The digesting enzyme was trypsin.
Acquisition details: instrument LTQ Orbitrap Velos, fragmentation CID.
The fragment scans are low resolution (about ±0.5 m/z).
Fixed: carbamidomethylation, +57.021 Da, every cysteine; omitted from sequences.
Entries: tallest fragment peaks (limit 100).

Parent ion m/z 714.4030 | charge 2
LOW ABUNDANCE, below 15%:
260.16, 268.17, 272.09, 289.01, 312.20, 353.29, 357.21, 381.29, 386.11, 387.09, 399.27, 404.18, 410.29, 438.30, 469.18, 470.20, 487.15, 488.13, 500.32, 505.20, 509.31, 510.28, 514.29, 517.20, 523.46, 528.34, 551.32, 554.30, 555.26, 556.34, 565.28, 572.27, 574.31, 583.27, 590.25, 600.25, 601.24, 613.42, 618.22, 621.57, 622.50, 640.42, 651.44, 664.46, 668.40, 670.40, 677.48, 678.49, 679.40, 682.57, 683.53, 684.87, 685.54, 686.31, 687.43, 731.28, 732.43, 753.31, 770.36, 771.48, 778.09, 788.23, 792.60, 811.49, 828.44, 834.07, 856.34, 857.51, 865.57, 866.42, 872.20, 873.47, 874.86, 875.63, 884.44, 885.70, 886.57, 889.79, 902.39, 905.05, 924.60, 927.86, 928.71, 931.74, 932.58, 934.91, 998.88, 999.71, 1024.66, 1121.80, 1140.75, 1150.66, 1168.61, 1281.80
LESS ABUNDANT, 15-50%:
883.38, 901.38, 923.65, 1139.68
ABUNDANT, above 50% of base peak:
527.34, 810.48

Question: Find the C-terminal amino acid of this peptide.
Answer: K = lysine.

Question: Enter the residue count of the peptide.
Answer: The peptide has 13 residues.

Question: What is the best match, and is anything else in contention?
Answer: CQDTILGIPGILK (99%)

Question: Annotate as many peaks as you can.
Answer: y2+ at 260.16 | b2+ at 289.01 | b3-H2O+ at 386.11 | b3-NH3+ at 387.09 | b3+ at 404.18 | b4-H2O+ at 487.15 | b4+ at 505.20 | y5-H2O+ at 509.31 | y5+ at 527.34 | y5+ iso1 at 528.34 | a5+ at 590.25 | b5-H2O+ at 600.25 | b5+ at 618.22 | y6+ at 640.42 | b6+ at 731.28 | b6+ iso1 at 732.43 | b7-H2O+ at 770.36 | y8+ at 810.48 | y8+ iso1 at 811.49 | a8+ at 873.47 | b8-H2O+ at 883.38 | b8+ at 901.38 | b8+ iso1 at 902.39 | y9+ at 923.65 | y9+ iso1 at 924.60 | y10+ at 1024.66 | y11+ at 1139.68 | y11+ iso1 at 1140.75 | b11-H2O+ at 1150.66 | b11+ at 1168.61 | b12+ at 1281.80

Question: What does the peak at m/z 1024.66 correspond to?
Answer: The ion observed at m/z 1024.66 is y10+. It represents the last 10 residues (TILGIPGILK), charge 1+.

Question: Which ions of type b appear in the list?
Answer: b2, b3, b4, b5, b6, b8, b11 and b12.

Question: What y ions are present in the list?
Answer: y2, y5, y6, y8, y9, y10 and y11.